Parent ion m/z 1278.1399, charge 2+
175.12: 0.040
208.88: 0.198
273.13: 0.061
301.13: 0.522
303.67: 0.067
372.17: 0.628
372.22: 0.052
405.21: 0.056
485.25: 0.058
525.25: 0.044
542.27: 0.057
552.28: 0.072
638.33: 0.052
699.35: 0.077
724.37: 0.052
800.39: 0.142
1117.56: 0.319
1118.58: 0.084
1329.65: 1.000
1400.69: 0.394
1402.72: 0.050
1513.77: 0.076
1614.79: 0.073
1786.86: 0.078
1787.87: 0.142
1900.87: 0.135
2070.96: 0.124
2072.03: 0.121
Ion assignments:
175.12  y1
273.13  a2
301.13  b2
372.17  b3
405.21  y3
485.25  b4
525.25  b5-NH3
542.27  b5
552.28  y4
638.33  b6-NH3
699.35  y5
800.39  y6
1117.56  y9
1329.65  y11
1400.69  y12
1513.77  y13
1614.79  y14
1786.86  y16
1787.87  y16 isotope
1900.87  y17
Top candidate: NWAIGLNGDTLAPDGFLTFFTER
Match probability: 0.99
Alternative assignments: nothing close
Modified residues: none
Formula: C118H171N29O35
Intensity explained: 84%
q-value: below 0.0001
Order taken from the database: N1-W2, G8-D9, P13-D14, G15-L17, T21-E22

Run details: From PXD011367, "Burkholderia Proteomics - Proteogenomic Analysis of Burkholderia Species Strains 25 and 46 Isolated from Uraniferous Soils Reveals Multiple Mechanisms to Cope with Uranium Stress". The analysed material came from Burkholderia sp. H5.7(2011). Digested with trypsin. The instrument was Q Exactive.